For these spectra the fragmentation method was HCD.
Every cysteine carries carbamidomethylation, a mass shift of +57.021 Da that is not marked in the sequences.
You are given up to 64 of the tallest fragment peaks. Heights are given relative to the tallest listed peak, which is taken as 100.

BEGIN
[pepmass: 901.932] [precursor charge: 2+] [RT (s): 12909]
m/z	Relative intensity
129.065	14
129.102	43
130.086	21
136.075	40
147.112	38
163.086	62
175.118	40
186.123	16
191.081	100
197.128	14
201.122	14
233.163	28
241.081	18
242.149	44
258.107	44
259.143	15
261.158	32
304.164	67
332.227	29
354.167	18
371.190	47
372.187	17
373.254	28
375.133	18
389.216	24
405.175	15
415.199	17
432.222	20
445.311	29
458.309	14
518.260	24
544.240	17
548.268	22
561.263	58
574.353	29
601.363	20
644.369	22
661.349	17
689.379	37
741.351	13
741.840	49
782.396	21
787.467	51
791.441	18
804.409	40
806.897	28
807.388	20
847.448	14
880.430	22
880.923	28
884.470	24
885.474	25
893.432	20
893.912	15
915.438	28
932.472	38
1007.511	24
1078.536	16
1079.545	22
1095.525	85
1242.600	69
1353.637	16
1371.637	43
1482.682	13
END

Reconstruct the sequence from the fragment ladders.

Precursor neutral mass is 1801.849 Da (m/z 901.932, charge state 2+).

y-ion ladder, read starting at the C-terminus, from H2O plus a proton (19.018):
y1 147.112: +128.094 = K
y3 332.227: +185.115 = a mass that would fit G + K
y4 445.311: +113.084 = L/I
y5 574.353: +129.042 = E
y6 689.379: +115.026 = D
y7 804.409: +115.030 = D
y8 932.472: +128.063 = Q
y9 1095.525: +163.053 = Y
y10 1242.600: +147.075 = F
y11 1371.637: +129.037 = E
From the last y ion to the intact peptide (MH+): 431.22 = a gap that this step does not resolve

From a start of one proton (1.007), the b ions read from the N-terminal end:
b1 191.081: +190.074 = F with the terminal +43.01
b2 304.164: +113.083 = L/I
b3 432.222: +128.058 = Q
b4 561.263: +129.041 = E

These singly charged ions give only part of the sequence: (+43.01)-FLQEFYQDDEL(185.115 Da)K. L stands for leucine or isoleucine, which have the same mass.

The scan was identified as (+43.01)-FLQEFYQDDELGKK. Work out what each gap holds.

Gap 185.115 -> GK (185.116)
Its calculated mass is 1801.852 Da, and the precursor gives 1801.849.

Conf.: 99%
Peaks accounted for: 129.102 = y(1)-H2O; 130.086 = y(1)-NH3; 136.075 = Y immonium; 147.112 = y(1); 163.086 = a(1); 186.123 = internal GK; 191.081 = b(1); 242.149 = internal LQ; 258.107 = internal QE; 304.164 = b(2); 332.227 = y(3); 371.190 = internal LQE; 405.175 = internal QEF; 415.199 = b(3)-NH3; 432.222 = b(3); 445.311 = y(4); 518.260 = internal LQEF; 544.240 = b(4)-NH3; 548.268 = y(9)^2+; 561.263 = b(4); 574.353 = y(5); 689.379 = y(6); 741.351 = y(12)-H2O^2+; 741.840 = y(12)-NH3^2+; 804.409 = y(7); 806.897 = y(13)^2+; 915.438 = y(8)-NH3; 932.472 = y(8); 1095.525 = y(9); 1242.600 = y(10); 1353.637 = y(11)-H2O; 1371.637 = y(11); 1482.682 = y(12)-NH3